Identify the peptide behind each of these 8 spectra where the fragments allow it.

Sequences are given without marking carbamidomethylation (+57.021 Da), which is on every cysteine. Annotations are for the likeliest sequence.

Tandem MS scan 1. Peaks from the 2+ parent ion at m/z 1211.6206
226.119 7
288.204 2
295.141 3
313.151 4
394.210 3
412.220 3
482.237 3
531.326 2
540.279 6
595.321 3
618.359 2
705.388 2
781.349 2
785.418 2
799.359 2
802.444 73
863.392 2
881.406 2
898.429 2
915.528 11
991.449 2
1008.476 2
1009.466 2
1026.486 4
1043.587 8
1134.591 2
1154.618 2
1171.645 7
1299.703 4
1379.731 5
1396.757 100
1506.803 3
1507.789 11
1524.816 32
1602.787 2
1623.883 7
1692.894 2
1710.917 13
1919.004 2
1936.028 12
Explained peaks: 226.119 is int PQ, 288.204 is y2, 295.141 is int SPQ-H2O, 313.151 is int SPQ, 412.220 is int PQSV, 482.237 is int QPQQ, 531.326 is y5, 540.279 is int PQSVQ, 595.321 is int PQQQI, 618.359 is y6, 705.388 is y7, 781.349 is b8-H2O, 785.418 is y8-NH3, 799.359 is b8, 802.444 is y8, 881.406 is b9-NH3, 898.429 is b9, 915.528 is y9, 1008.476 is b10-H2O, 1009.466 is b10-NH3, 1026.486 is b10, 1043.587 is y10, 1154.618 is y11-NH3, 1171.645 is y11, 1299.703 is y12, 1379.731 is y13-NH3, 1396.757 is y13, 1506.803 is y14-H2O, 1507.789 is y14-NH3, 1524.816 is y14, 1602.787 is b15-H2O, 1623.883 is y15, 1692.894 is y16-H2O, 1710.917 is y16, 1919.004 is y18-NH3, 1936.028 is y18
Peptide: LNN[Deamidated]GSPQSVQPQQQIPSSSGVLR
Confidence in the match: 75%
Close rivals: LN[Deamidated]NGSPQSVQPQQQIPSSSGVLR, probability 20%
Same sequence; the site is what is uncertain.

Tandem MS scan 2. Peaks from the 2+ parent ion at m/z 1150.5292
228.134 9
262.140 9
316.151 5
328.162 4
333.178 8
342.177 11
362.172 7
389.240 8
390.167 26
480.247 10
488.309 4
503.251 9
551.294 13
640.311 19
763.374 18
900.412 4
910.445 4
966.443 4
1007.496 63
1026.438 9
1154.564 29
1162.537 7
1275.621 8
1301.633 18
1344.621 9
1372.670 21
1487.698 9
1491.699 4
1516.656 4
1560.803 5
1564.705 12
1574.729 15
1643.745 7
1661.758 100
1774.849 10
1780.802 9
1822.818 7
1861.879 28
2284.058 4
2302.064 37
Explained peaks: 262.140 is y2, 316.151 is y3-NH3, 333.178 is y3, 362.172 is a3, 390.167 is b3, 480.247 is y4, 503.251 is b4, 640.311 is b5, 1026.438 is y9
Peptide: [Formyl]-VDFIHPGYGFLSENSEFADK
Confidence in the match: 40%

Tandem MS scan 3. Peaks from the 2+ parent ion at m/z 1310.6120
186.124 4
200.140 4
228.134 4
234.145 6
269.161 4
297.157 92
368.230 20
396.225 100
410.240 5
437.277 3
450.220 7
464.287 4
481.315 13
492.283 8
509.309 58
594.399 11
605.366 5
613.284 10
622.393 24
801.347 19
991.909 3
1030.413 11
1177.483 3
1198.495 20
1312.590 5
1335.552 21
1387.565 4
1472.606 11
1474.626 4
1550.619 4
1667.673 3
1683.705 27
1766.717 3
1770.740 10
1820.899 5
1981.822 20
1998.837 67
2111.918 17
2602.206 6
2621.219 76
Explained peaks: 200.140 is int QV-CO, 228.134 is int QV, 234.145 is y2, 269.161 is a3, 297.157 is b3, 368.230 is a4, 396.225 is b4, 450.220 is y4, 481.315 is a5, 492.283 is b5-NH3, 509.309 is b5, 594.399 is a6, 605.366 is b6-NH3, 613.284 is y5, 622.393 is b6, 801.347 is y7, 1030.413 is y10, 1177.483 is y11, 1335.552 is y13, 1472.606 is y14, 1683.705 is y16, 1770.740 is y17, 1981.822 is y19-NH3, 1998.837 is y19, 2111.918 is y20
Peptide: PAQVILPMSPNHGTFGGDGMYSESK
Confidence in the match: 99%

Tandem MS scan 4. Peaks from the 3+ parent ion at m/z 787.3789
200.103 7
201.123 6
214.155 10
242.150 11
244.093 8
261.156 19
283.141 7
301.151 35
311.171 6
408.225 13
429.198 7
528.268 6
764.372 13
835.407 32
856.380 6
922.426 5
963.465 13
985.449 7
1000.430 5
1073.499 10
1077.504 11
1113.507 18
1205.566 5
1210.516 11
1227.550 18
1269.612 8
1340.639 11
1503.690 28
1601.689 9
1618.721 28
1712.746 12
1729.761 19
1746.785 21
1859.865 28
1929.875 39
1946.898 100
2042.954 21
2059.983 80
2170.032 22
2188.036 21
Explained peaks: -
Peptide: no peptide assigned

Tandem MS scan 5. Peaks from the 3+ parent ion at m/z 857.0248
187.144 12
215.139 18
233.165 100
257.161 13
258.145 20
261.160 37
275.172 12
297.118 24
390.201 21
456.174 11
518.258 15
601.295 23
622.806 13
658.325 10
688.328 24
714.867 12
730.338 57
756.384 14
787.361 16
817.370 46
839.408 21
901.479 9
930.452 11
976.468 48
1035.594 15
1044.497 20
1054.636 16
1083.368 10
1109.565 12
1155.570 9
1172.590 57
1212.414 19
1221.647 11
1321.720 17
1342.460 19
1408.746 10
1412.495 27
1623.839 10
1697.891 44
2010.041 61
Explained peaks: 233.165 is a2, 257.161 is y2-H2O, 258.145 is y2-NH3, 261.160 is b2, 275.172 is y2, 390.201 is b3, 456.174 is int YYE, 518.258 is y4, 730.338 is y6, 817.370 is y7, 930.452 is y8, 1044.497 is y9, 1083.368 is b8, 1212.414 is b9, 1412.495 is b11
Peptide: FLEGQEYYEEALNISPDQDQK plus an iron(III) ion in place of three protons (+52.911 Da), site not determined
Confidence in the match: 90%

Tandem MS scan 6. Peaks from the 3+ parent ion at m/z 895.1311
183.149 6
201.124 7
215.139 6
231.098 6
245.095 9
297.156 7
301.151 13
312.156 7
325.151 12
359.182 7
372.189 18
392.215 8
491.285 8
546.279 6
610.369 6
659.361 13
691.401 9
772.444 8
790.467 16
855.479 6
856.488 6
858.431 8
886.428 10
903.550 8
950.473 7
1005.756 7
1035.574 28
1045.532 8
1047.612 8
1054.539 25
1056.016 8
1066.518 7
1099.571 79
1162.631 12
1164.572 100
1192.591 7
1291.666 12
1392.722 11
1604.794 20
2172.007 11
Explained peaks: 201.124 is y2-NH3, 297.156 is a4, 325.151 is b4, 392.215 is y4, 491.285 is y5, 691.401 is y7, 790.467 is y8, 903.550 is y9, 950.473 is b11, 1045.532 is b12-H2O, 1047.612 is y11, 1162.631 is y12, 1192.591 is b13, 1291.666 is b14, 1392.722 is b15
Peptide: VD[Dehydrated]GAVGNLGNAIEVTEDGSIVTVVSSAK
Confidence in the match: 35%

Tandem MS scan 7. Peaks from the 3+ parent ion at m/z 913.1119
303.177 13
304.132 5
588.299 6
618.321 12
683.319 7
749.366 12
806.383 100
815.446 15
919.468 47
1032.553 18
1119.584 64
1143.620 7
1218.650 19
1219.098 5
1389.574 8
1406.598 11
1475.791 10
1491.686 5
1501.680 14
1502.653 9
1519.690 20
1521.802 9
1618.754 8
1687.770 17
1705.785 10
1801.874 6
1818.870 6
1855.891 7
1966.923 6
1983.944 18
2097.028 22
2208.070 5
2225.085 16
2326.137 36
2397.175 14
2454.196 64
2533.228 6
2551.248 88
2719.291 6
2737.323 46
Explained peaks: 303.177 is y2, 618.321 is y5, 749.366 is y6, 806.383 is y7, 919.468 is y8, 1032.553 is y9, 1119.584 is y10, 1218.650 is y11, 1219.098 is y23-NH3 2+, 1389.574 is b13-NH3, 1406.598 is b13, 1475.791 is y14, 1491.686 is a14, 1501.680 is b14-H2O, 1502.653 is b14-NH3, 1519.690 is b14, 1618.754 is b15, 1687.770 is b16-H2O, 1705.785 is b16, 1818.870 is b17, 1855.891 is y17, 1966.923 is y18-NH3, 1983.944 is y18, 2097.028 is y19, 2208.070 is y20-NH3, 2225.085 is y20, 2326.137 is y21, 2397.175 is y22, 2454.196 is y23, 2533.228 is y24-H2O, 2551.248 is y24, 2737.323 is precursor
Peptide: WPGATQIQNEDGSLVSLIGMSVEQR + a sodium ion in place of a proton (+21.982 Da) (site open)
Confidence in the match: 90%

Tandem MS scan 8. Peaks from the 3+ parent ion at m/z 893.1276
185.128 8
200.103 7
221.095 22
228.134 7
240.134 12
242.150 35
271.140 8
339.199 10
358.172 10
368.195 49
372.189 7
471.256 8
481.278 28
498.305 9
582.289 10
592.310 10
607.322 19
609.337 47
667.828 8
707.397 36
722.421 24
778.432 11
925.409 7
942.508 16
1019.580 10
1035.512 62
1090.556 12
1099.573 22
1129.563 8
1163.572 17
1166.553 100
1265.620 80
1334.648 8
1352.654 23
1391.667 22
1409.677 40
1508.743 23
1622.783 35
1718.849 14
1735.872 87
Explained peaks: 185.128 is int IA, 200.103 is int AQ, 221.095 is y2, 228.134 is int QV, 240.134 is int PAA, 242.150 is b2, 271.140 is int GVN, 358.172 is int SGVN, 368.195 is int PAAQ, 481.278 is int PAAQL, 607.322 is b5, 609.337 is int PAAQLQ, 667.828 is b12-H2O 2+, 942.508 is y9, 1035.512 is b9, 1099.573 is b21-H2O 2+, 1166.553 is b10, 1265.620 is b11, 1334.648 is b12-H2O, 1352.654 is b12, 1391.667 is b13-H2O, 1409.677 is b13, 1508.743 is b14, 1622.783 is b15, 1718.849 is b16-NH3, 1735.872 is b16
Peptide: LQVEHPTTEMVSGVNLPAAQLQIAM
Confidence in the match: 90%

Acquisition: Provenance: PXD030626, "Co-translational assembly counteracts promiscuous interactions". Sample source (organism): Saccharomyces cerevisiae. The digestion used trypsin. Instrument of acquisition: Orbitrap Fusion Lumos. The software merged each recognised isotope cluster into one peak at charge 1.